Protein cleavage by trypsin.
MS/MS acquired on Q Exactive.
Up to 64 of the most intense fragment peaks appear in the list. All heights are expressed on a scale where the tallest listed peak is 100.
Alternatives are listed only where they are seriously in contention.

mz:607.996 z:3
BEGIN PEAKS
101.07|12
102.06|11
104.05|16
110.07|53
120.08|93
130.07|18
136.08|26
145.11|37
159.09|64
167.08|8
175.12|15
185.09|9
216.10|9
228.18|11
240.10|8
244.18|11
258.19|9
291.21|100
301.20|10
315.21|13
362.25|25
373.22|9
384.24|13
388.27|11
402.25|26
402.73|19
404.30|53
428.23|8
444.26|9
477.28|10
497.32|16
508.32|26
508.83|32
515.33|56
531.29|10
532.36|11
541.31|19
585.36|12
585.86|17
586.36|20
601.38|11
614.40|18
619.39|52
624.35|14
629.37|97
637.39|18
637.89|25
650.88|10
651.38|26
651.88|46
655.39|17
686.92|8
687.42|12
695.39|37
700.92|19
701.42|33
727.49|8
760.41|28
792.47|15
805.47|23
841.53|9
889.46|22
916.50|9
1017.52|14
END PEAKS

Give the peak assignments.
y1 291.21 | b5 629.37 | W immonium 159.09 | b4 515.33 | y2 404.30 | y4 619.39 | whole tag 145.11 | b6 760.41 | b3 402.25 | y5 805.47 | b7 889.46 | b4-H2O 497.32 | M immonium 104.05 | b8 1017.52 | b3-H2O 384.24 | b2 315.21 | Q immonium 101.07 | y3 532.36 | E immonium 102.06 | y4-H2O 601.38 | int(SQ) 216.10 | y6-NH3 916.50

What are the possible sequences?
(+144.10)-GISLNMEQWSQLK(+144.10)
Confidence: 99%

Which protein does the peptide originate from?
Activated RNA polymerase II transcriptional coactivator p15 (Sub1, P11031), residues 102 to 114.